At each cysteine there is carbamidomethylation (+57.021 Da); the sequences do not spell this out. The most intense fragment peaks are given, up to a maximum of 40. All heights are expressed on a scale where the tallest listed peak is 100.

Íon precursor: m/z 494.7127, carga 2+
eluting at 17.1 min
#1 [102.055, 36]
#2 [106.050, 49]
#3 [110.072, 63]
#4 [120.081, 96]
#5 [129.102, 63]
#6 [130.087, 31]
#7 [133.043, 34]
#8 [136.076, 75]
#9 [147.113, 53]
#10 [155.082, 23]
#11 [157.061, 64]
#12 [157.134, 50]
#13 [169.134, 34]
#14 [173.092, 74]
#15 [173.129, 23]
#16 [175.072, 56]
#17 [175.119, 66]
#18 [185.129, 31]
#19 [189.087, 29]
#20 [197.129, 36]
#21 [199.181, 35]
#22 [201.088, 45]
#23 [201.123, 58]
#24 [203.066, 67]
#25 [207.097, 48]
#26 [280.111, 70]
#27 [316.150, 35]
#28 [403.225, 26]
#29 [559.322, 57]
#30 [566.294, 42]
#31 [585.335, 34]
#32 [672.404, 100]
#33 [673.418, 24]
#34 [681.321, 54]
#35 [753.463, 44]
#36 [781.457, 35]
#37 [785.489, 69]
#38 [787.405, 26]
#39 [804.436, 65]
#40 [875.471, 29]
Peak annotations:
  175.12 y1 +R
  403.23 y3 +ID
  566.29 y4 +Y
  681.32 y5 +D
  133.04 a1
  280.11 a2
  120.08 Imm-F
  136.08 Imm-Y
Putative peptide: CFDYIDR
Est. probability: 0.98
Modifications: only the fixed ones; Calculated monoisotopic mass: 987.4120 Da; Bond coverage: 4 of 6; Source protein: High-affinity glutamine permease (GNP1, P48813); Organism: Saccharomyces cerevisiae; Observed mass: 987.411 Da; Residues the ladder does not order: C1-F2, I5-D6

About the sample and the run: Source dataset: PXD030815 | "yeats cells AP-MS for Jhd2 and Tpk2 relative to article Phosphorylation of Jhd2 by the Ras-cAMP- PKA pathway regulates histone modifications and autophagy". Sample organism: Saccharomyces cerevisiae. Proteolytic enzyme: trypsin. The measurements used Q Exactive HF as the mass spectrometer and HCD for fragmentation.